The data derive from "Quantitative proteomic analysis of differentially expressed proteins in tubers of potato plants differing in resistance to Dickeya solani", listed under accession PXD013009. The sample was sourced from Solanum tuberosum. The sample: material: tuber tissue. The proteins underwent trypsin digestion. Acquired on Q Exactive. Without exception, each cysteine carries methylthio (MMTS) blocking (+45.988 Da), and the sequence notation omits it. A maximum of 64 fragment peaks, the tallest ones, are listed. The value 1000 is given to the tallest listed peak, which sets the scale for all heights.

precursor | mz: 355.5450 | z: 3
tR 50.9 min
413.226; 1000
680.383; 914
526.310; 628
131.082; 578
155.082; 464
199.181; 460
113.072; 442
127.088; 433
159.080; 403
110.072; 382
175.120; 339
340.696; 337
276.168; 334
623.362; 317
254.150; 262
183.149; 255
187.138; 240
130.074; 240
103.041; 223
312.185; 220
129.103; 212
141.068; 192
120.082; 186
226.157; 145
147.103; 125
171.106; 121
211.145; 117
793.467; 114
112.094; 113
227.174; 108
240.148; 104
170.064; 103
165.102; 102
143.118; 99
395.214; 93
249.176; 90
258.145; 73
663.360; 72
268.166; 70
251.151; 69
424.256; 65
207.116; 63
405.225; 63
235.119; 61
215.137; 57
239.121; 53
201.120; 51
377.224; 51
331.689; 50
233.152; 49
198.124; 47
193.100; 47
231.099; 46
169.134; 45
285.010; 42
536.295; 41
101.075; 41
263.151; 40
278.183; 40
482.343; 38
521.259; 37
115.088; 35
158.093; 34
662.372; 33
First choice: GTLLGPLHTR [near certain, 99%]
Chemical formula: C47H81N15O13
Calculated monoisotopic mass: 1063.6138 Da
Precursor error: -0.6 ppm
Cleavages seen: 7 of 9
Protein: aldehyde dehydrogenase (NAD(+)) (KY290_019320, A0ABQ7VGP3)
Taxon: Solanum tuberosum
Observed mass: 1063.613 Da
Peaks accounted for:
imm H 110.072
internal GP-28 127.088
y2-17(2+) 130.074
a2 131.082
b2-18 141.068
internal GP 155.082
y1-17 158.093
y1 175.120
internal PL-28 183.149
internal LL-28 199.181
y3(2+) 207.116
internal PL 211.145
internal TL 215.137
internal LL 227.174
internal LH 251.151
b3-18 254.150
internal LGP 268.166
y2 276.168
y5(2+) 312.185
y6-18(2+) 331.689
y6(2+) 340.696
y3-18 395.214
internal GPLH 405.225
y3 413.226
b5-18 424.256
y4 526.310
y5 623.362
y6-18 662.372
y6-17 663.360
y6 680.383
y7 793.467